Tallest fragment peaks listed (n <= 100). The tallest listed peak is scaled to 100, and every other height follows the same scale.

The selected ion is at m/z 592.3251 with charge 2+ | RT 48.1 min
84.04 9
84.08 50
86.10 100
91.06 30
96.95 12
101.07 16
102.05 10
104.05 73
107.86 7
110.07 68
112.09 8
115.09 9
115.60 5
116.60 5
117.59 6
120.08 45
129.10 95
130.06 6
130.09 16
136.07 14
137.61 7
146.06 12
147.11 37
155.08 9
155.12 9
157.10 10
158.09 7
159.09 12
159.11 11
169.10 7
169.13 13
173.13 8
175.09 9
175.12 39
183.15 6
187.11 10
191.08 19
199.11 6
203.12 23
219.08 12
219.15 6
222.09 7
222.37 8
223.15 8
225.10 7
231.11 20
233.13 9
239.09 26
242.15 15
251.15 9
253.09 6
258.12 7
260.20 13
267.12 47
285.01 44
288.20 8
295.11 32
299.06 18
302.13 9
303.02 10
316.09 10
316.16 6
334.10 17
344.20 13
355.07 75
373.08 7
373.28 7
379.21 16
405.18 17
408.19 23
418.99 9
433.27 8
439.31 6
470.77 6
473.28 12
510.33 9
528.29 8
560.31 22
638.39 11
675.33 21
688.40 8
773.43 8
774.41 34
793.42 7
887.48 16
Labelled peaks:
86.10 → L/I immonium
129.10 → y1-H2O
104.05 → M immonium
110.07 → H immonium
84.08 → K-NH3 immonium
147.11 → y1
191.08 → a2
334.10 → b3
101.07 → Q immonium
130.09 → y1-NH3
379.21 → internal IQH
260.20 → y2
219.08 → b2
638.39 → y5
316.09 → b3-H2O
84.04 → Q-NH3 immonium
302.13 → internal SDV
510.33 → y4
373.28 → y3
Sequence: MSDVIQHILK, probability 99%
Chemical formula: C52H90N14O15S
Calculated mass: 1182.6431 Da
Precursor mass error: -6.3 ppm
Intensity explained: 38%
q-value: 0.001
Source protein: histidine kinase (NITMOv2_2503, A0A0K2GD94)
Taxon: Nitrospira moscoviensis
Order taken from the database: M1-S2, V4-I5

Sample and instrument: Species: Nitrospira moscoviensis. The sample: run type: fraction series; strain: M-1; genome: NZ_CP011801.1; material: cells; medium: NOB mineral salts medium with nitrite; setting: membrane bioreactor, steady state; extract: soluble protein fraction, high pH reversed-phase fractionated; fraction: high pH fraction 6. Proteins were proteolysed with trypsin. Instrument | Q Exactive.